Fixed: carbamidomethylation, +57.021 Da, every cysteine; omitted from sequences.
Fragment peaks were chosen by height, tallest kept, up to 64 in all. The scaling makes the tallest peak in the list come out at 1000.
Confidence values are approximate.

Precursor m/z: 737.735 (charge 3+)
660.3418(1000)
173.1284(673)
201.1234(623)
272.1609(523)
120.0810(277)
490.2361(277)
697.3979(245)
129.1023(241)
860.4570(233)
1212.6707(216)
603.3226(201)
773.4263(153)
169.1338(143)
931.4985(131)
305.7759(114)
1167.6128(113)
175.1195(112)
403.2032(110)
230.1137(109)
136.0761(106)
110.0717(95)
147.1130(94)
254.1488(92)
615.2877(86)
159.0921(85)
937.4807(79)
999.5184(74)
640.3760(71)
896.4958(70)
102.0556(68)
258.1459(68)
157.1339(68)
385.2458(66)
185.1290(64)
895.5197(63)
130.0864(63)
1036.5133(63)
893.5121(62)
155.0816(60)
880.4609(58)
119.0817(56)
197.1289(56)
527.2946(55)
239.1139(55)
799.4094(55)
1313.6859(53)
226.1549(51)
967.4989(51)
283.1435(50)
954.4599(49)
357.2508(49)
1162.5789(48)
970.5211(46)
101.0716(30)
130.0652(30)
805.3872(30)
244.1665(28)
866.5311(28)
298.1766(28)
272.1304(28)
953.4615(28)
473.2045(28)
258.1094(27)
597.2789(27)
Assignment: SLALGTFAHTPALASLGLSNNR (99%)
Observed mass: 2210.183 Da
Peak labels:
660.3418(1000) y6+
173.1284(673) a2+
201.1234(623) b2+
272.1609(523) b3+
120.0810(277) immonium F
490.2361(277) y4+
697.3979(245) unknown
129.1023(241) unknown
860.4570(233) y8+
1212.6707(216) y12+
603.3226(201) y5+
773.4263(153) y7+
169.1338(143) unknown
931.4985(131) y9+
305.7759(114) unknown
1167.6128(113) b12+
175.1195(112) y1+
403.2032(110) y3+
230.1137(109) unknown
136.0761(106) unknown
110.0717(95) immonium H
147.1130(94) unknown
254.1488(92) b3-H2O+
615.2877(86) unknown
159.0921(85) unknown
937.4807(79) unknown
999.5184(74) b10+
640.3760(71) unknown
896.4958(70) unknown
102.0556(68) unknown
258.1459(68) internal-SLG
157.1339(68) internal-LA-CO
385.2458(66) b4+
185.1290(64) internal-LA
895.5197(63) unknown
130.0864(63) unknown
1036.5133(63) unknown
893.5121(62) unknown
155.0816(60) unknown
880.4609(58) b9-H2O+
119.0817(56) unknown
197.1289(56) unknown
527.2946(55) unknown
239.1139(55) internal-HT
799.4094(55) unknown
1313.6859(53) unknown
226.1549(51) unknown
967.4989(51) unknown
283.1435(50) unknown
954.4599(49) unknown
357.2508(49) a4+
1162.5789(48) unknown
970.5211(46) y19++
101.0716(30) unknown
130.0652(30) unknown
805.3872(30) unknown
244.1665(28) a3+
866.5311(28) unknown
298.1766(28) unknown
272.1304(28) unknown
953.4615(28) unknown
473.2045(28) y4-NH3+
258.1094(27) unknown
597.2789(27) unknown

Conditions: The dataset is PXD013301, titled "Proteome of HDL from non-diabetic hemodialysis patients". Material from Homo sapiens was analysed. Digestion was done with trypsin. Tandem mass spectra were obtained on Q Exactive.